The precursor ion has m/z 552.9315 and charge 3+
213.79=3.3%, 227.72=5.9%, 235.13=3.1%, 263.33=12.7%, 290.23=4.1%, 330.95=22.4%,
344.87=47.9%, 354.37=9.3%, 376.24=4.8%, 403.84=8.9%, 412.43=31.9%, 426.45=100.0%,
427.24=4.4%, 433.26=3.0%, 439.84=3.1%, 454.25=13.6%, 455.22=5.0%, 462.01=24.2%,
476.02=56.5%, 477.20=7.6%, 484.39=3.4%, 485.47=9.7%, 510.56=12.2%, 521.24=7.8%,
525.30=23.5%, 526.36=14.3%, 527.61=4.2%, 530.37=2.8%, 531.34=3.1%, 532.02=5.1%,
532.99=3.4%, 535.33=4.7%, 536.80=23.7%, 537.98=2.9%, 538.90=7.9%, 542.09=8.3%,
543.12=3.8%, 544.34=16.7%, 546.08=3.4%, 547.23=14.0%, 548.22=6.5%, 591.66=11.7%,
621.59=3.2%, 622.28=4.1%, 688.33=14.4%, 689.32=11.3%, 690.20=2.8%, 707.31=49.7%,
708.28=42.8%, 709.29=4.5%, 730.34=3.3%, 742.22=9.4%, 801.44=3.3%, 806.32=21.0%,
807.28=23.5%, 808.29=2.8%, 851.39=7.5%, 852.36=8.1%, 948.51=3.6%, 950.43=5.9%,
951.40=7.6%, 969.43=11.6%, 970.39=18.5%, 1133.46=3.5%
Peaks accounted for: 227.72: b2 2+ | 263.33: b3 2+ | 290.23: y2 | 344.87: b4 2+ | 354.37: y5 2+ | 403.84: y6 2+ | 426.45: b5 2+ | 454.25: b2 | 455.22: b2 iso1 | 476.02: b6 2+ | 485.47: y7 2+ | 525.30: b3 | 547.23: y4 | 548.22: y4 iso1 | 591.66: b8 2+ | 688.33: b4 | 707.31: y5 | 742.22: b10 2+ | 806.32: y6 | 851.39: b5 | 950.43: b6 | 951.40: y7-H2O | 969.43: y7
Candidate sequences:
- [TMT6plex]-SHAYYVC[Carbamidomethyl]AWDR: 99%
Modifications: a TMT 6/10/11-plex tag on the N-terminus and carbamidomethylation on C7
Formula: C72[13C]4H106N19[15N]O20S
Theoretical neutral mass: 1655.7718 Da
Explained intensity: 55%
Cleavages seen: 9 of 10
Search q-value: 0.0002
Species: Homo sapiens
Neutral mass: 1655.773 Da
Residues the ladder does not order: S1-H2

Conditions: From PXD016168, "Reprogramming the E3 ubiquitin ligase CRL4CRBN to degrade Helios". Species: Homo sapiens. The sample: run type: fraction series; strain: Jurkat; material: cells; health: T-cell acute lymphoblastic leukemia cell line; time: 4 hours; tmt channels: vehicle (DMSO) x3, ALV1 1 µM, ALV2 1 µM; fraction: 1. Enzymatic digestion was performed using trypsin. Instrument and fragmentation method: Orbitrap Fusion Lumos, CID. MS2 resolution: low (0.5 m/z tolerance).